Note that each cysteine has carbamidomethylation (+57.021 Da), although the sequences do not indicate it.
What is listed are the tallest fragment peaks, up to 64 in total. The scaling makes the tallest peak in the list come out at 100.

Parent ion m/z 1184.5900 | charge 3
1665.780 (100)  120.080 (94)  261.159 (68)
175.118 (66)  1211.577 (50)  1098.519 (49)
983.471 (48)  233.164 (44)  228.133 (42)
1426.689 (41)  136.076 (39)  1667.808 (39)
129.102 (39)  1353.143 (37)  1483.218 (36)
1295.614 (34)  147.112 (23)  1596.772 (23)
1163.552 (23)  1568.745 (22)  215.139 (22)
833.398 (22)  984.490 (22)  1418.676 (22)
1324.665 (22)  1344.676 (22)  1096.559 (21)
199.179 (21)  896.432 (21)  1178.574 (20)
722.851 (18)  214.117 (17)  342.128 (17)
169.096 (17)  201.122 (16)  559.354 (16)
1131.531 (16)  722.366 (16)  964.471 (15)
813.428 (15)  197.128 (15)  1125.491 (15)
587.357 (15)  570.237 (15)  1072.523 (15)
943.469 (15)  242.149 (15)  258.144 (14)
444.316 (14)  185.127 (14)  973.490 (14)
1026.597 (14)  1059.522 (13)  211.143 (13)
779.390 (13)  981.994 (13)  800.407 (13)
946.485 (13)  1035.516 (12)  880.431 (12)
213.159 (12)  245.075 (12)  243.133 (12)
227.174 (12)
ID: ILNDVQDRFEVNISELPDEIDISSYIEQTR as its M+1 isotope
Conf.: 80%
Competing matches: ILN[Deamidated]DVQDRFEVNISELPDEIDISSYIEQTR (confidence 5%)
Measured neutral mass: 3550.748 Da (M+1 peak)
Annotation (top candidate): 120.08 = imm F, 136.08 = imm Y, 175.12 = y1, 199.18 = a2, 201.12 = IS internal, 211.14 = LP internal, 214.12 = VN internal, 215.14 = EL-28 internal, 227.17 = b2, 228.13 = LN internal, 243.13 = EL internal, 245.08 = DE internal, 342.13 = PDE internal, 570.24 = PDEID internal, 722.37 = b12(2+), 813.43 = b14-18(2+), 833.40 = y14(2+), 896.43 = y7, 943.47 = b16(2+), 983.47 = y8, 1096.56 = y9, 1178.57 = precursor-17(3+), 1211.58 = y10, 1324.67 = y11, 1426.69 = b12-17, 1568.75 = y13, 1596.77 = y27-18(2+), 1665.78 = y14

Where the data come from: The sample was prepared from Homo sapiens. The sample: run type: fraction series; strain: HEK293; material: cells; dose: 1 mg peptide; fraction: 01. The protein sample was treated with trypsin for digestion. The fragmentation method was HCD.